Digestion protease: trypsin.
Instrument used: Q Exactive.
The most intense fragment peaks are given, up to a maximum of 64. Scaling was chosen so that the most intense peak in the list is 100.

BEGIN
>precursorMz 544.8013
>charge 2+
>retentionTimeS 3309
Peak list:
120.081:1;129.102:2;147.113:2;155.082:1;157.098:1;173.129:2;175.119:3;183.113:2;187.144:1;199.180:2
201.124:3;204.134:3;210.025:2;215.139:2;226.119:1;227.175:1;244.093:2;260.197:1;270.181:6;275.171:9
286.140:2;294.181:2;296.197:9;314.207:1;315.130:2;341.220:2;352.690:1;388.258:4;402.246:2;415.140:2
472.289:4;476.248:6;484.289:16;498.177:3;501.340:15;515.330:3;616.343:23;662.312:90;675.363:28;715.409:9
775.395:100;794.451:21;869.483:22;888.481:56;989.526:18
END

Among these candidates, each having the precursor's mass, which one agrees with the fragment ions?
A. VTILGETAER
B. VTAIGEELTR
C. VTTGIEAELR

A. Matched ions (b and y): 8 for A, 4 for B and 4 for C.

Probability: 99%
Fragment assignments:
- a2, 173.129
- y1, 175.119
- b2-H2O, 183.113
- internal TI-CO, 187.144
- internal IL-CO, 199.180
- b2, 201.124
- internal TI, 215.139
- internal IL, 227.175
- b3-H2O, 296.197
- b3, 314.207
- y4, 476.248
- y6, 662.312
- y7, 775.395
- y8, 888.481
- y9, 989.526